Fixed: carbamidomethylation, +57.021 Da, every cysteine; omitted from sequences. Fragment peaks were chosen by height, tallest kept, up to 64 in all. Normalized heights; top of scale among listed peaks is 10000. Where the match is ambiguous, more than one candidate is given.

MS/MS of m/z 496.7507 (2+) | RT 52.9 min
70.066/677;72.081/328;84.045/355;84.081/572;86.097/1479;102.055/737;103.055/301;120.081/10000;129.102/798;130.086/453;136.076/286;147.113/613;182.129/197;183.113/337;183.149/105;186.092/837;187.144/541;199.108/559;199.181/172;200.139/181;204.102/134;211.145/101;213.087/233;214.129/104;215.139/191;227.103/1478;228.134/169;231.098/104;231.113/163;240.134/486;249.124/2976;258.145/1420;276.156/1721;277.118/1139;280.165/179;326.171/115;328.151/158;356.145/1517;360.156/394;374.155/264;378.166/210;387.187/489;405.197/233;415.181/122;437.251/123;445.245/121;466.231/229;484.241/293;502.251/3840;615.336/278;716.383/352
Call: FETLPEEK - secure, 99%
Modified residues: none
Molecular formula: C45H69N9O16
Calculated monoisotopic mass: 991.4862 Da
Explained intensity: 87%
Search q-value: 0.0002
Order not shown by the fragments: F1-E2
Ions assigned:
70.066/677 immonium P;72.081/328 ?;84.045/355 immonium E-H2O;84.081/572 immonium K-NH3;86.097/1479 immonium L/I;102.055/737 immonium E;103.055/301 ?;120.081/10000 immonium F;129.102/798 y1-H2O;130.086/453 y1-NH3;136.076/286 ?;147.113/613 y1;182.129/197 ?;183.113/337 ?;183.149/105 internal LP-CO;186.092/837 ?;187.144/541 internal TL-CO;199.108/559 internal PE-CO;199.181/172 ?;200.139/181 ?;204.102/134 ?;211.145/101 internal LP;213.087/233 internal ET-H2O;214.129/104 ?;215.139/191 internal TL;227.103/1478 internal PE;228.134/169 ?;231.098/104 internal ET;231.113/163 ?;240.134/486 ?;249.124/2976 a2;258.145/1420 y2-H2O;276.156/1721 y2;277.118/1139 b2;280.165/179 ?;326.171/115 ?;328.151/158 ?;356.145/1517 internal PEE;360.156/394 b3-H2O;374.155/264 ?;378.166/210 b3;387.187/489 y3-H2O;405.197/233 y3;415.181/122 ?;437.251/123 ?;445.245/121 ?;466.231/229 ?;484.241/293 y4-H2O;502.251/3840 y4;615.336/278 y5;716.383/352 y6

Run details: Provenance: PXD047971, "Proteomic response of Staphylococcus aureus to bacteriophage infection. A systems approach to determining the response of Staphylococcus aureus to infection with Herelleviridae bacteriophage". Biological source: Staphylococcus aureus. Sample details: strain: SA191REV (sequence type 239); material: cells; medium: LB. Proteolysis: trypsin. The instrument used was Q Exactive HF.